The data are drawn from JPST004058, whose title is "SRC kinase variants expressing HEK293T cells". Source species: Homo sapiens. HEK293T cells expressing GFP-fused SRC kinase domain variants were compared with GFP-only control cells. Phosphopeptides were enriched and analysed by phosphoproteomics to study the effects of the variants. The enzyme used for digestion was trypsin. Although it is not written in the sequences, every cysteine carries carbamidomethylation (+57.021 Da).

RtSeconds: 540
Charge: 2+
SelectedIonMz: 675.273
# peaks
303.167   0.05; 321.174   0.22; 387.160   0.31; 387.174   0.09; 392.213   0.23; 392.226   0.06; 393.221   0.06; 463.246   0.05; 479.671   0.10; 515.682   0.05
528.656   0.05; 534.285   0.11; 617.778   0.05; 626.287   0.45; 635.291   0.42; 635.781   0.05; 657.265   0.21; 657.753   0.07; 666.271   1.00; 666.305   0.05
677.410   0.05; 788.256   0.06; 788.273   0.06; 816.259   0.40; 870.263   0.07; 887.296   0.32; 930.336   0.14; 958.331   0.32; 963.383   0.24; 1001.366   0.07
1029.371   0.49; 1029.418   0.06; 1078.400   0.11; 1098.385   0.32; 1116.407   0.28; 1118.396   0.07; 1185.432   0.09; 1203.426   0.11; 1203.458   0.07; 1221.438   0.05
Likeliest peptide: RDDGY(+79.97)EAAASSK
Confidence: 99%
Competing matches: none
Molecular formula: C51H81N16O25P
Monoisotopic mass: 1348.5296 Da
Source protein: U4/U6.U5 tri-snRNP-associated protein 1 (SART1, O43290)
Protein's organism: Homo sapiens
Observed mass: 1348.531 Da
Assigned peaks: 303.167 [y3-H2O] | 321.174 [y3] | 387.160 [b3] | 392.213 [y4] | 463.246 [y5] | 479.671 [b8++] | 534.285 [y6] | 626.287 [parent-H3PO4++] | 666.271 [parent-H2O++] | 788.256 [a6] | 816.259 [b6] | 870.263 [b7-NH3] | 887.296 [b7] | 930.336 [a8] | 958.331 [b8] | 963.383 [y9] | 1001.366 [a9] | 1029.371 [b9] | 1078.400 [y10] | 1098.385 [b10-H2O] | 1116.407 [b10] | 1185.432 [b11-H2O] | 1203.426 [b11]